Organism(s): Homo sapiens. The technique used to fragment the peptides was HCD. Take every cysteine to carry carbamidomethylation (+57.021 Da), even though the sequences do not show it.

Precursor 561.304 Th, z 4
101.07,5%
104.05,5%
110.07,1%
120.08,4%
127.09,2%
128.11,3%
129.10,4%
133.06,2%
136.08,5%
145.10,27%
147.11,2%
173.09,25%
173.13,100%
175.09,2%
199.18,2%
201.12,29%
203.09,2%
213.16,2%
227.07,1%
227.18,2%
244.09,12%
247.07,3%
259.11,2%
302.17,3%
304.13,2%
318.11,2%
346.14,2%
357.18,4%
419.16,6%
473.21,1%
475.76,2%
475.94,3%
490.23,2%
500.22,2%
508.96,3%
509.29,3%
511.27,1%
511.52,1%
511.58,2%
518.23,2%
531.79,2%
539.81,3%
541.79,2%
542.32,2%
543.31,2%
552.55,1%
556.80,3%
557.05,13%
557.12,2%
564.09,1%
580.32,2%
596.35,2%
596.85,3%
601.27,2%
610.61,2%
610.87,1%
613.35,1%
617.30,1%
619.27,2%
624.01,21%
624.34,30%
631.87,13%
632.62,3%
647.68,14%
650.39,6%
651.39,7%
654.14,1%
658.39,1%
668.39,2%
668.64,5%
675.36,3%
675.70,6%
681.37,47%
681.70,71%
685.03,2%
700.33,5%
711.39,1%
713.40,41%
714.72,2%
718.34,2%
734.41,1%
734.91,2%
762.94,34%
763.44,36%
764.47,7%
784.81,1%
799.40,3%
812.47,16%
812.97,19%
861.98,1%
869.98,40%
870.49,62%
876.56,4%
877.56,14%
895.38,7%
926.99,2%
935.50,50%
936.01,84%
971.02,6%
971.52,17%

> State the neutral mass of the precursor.
The m/z less the proton mass (1.00728), all multiplied by 4, is 2241.187 Da.

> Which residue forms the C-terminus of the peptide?
G, that is, glycine.

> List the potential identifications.
TVTAMDVVYALKRQGRTLYG (99%)

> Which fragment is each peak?
y8^2 at 475.76, y9^2 at 539.81, y10^2 at 596.35, y11^2 at 631.87, y12^2 at 713.40, y12^3 at 475.94, y13^2 at 762.94, y13^3 at 508.96, y14^2 at 812.47, y15^2 at 869.98, y15^3 at 580.32, y16^2 at 935.50, y16^3 at 624.01, y17^2 at 971.02, y17^3 at 647.68, y18^3 at 681.37, y18^4 at 511.27, b2 at 201.12, b3 at 302.17, b6 at 619.27, b7 at 718.34, y16-NH3^2 at 926.99, b6-H2O at 601.27, b7-H2O at 700.33, b8-H2O at 799.40, a2 at 173.13, p-H2O^4 at 556.80, p-NH3^4 at 557.05, TA-CO internal at 145.10, TA internal at 173.09, AM-CO internal at 175.09, AM internal at 203.09, MD internal at 247.07, TAM internal at 304.13, AMD internal at 318.11, MDV internal at 346.14, TAMD internal at 419.16, Q immonium at 101.07, M immonium at 104.05, Y immonium at 136.08, y13^3+i at 509.29, y18^4+i at 511.52, y10^2+i at 596.85, y16^3+i at 624.34, y18^3+i at 681.70, y13^2+i at 763.44, y14^2+i at 812.97, y15^2+i at 870.49, y16^2+i at 936.01